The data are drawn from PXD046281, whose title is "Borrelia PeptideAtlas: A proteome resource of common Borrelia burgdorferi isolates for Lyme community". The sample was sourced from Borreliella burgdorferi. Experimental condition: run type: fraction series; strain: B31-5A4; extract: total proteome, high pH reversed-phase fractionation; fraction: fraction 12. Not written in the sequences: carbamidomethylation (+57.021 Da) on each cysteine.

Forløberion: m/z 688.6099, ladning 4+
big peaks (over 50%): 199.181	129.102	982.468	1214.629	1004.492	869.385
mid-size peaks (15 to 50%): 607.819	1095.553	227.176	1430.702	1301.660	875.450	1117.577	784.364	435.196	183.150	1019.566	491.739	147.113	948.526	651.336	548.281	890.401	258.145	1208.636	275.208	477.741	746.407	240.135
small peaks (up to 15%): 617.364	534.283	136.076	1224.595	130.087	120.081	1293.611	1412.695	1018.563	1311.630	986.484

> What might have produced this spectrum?
ILLQVHDEM[+15.9949]LIESPIEEENEVKK
ID confidence: 0.99

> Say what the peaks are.
y1 at 147.113, y2 at 275.208, y5 at 617.364, y6 at 746.407, y7 at 875.450, y8 at 1004.492, y9 at 1117.577, y10 at 1214.629, y10++ at 607.819, y11 at 1301.660, y11++ at 651.336, y12 at 1430.702, b2 at 227.176, b8 at 948.526, b9 at 1095.553, b9++ at 548.281, b10 at 1208.636, y1-H2O at 129.102, y1-NH3 at 130.087, y8-H2O at 986.484, y12-H2O at 1412.695, a2 at 199.181

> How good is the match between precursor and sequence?
The error is +2.1 ppm, given a calculated m/z of 688.6085.

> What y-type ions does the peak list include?
y1, y2, y5, y6, y7, y8, y9, y10, y11 and y12.